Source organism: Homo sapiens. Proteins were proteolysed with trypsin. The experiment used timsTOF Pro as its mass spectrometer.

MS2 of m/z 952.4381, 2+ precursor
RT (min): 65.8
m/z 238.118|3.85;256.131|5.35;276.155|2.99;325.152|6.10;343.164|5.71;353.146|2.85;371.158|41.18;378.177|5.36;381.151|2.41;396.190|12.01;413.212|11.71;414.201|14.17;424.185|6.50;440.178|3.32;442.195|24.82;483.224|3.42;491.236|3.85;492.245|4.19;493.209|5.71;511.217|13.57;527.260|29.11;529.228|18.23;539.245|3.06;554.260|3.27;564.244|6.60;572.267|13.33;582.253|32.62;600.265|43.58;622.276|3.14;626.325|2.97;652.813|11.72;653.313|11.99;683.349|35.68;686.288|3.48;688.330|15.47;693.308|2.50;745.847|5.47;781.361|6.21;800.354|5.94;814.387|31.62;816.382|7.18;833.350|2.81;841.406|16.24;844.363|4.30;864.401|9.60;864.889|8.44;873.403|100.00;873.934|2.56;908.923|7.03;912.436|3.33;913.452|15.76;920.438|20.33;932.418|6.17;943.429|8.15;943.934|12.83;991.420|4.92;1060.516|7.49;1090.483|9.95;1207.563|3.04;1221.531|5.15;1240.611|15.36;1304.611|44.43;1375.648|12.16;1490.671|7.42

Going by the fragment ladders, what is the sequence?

A precursor at m/z 952.4381 with charge 2+ means a neutral mass of 1902.862 Da.

y ladder, starting at 19.018 for water plus a proton, read from the C-terminus:
y2 276.155: +257.137 = maybe E + K, or R + T; order not shown
y3 413.212: +137.057 = H
y4 527.260: +114.048 = N
y5 626.325: +99.065 = V
y6 683.349: +57.024 = G
y7 814.387: +131.038 = M
y8 913.452: +99.065 = V
y9 1060.516: +147.064 = F
y10 1207.563: +147.047 = M(+15.99)
y11 1304.611: +97.048 = P
y12 1375.648: +71.037 = A
y13 1490.671: +115.023 = D
Last y ion to whole peptide (MH+): 413.20 = a gap of unknown composition

Take a proton (1.007) as the start and read the b series from the N-terminus:
b? 256.131: +255.124 = a gap of unknown composition
b? 343.164: +87.033 = S
b? 414.201: +71.037 = A
b? 529.228: +115.027 = D
b? 600.265: +71.037 = A
b? 844.363: +244.098 = maybe M(+15.99) + P; order not shown
b? 991.420: +147.057 = F
b? 1090.483: +99.063 = V
b? 1221.531: +131.048 = M

Reading, N- to C-terminus: [gap 255.124]SADAPM(ox)FVMGVNH[gap 257.137] (unresolved stretches are given as masses).

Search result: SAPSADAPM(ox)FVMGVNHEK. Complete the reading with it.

255.124: SAP, 255.122 by calculation
257.137: EK, 257.138 by calculation
Calculated mass 1902.860 Da; observed 1902.862 Da.

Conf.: 98%
Peak identities:
- 276.155: y2
- 413.212: y3
- 527.260: y4
- 626.325: y5
- 683.349: y6
- 814.387: y7
- 913.452: y8
- 1060.516: y9
- 1207.563: y10
- 1304.611: y11
- 652.813: y11(2+)
- 1375.648: y12
- 688.330: y12(2+)
- 1490.671: y13
- 745.847: y13(2+)
- 781.361: y14(2+)
- 873.403: y16(2+)
- 908.923: y17(2+)
- 256.131: b3
- 343.164: b4
- 414.201: b5
- 529.228: b6
- 600.265: b7
- 844.363: b9
- 991.420: b10
- 1090.483: b11
- 1221.531: b12
- 1240.611: y11-CH4SO
- 841.406: y16-CH4SO(2+)
- 864.401: y16-H2O(2+)
- 864.889: y16-NH3(2+)
- 238.118: b3-H2O
- 325.152: b4-H2O
- 396.190: b5-H2O
- 511.217: b6-H2O
- 582.253: b7-H2O
- 572.267: a7
- 920.438: p-CH4SO(2+)
- 943.429: p-H2O(2+)
- 943.934: p-NH3(2+)
- 371.158: internal PSAD
- 381.151: internal NHE
- 442.195: internal PSADA
- 491.236: internal PM(ox)FV
- 539.245: internal PSADAP
- 622.276: internal PM(ox)FVM
- 653.313: y11(2+) isotope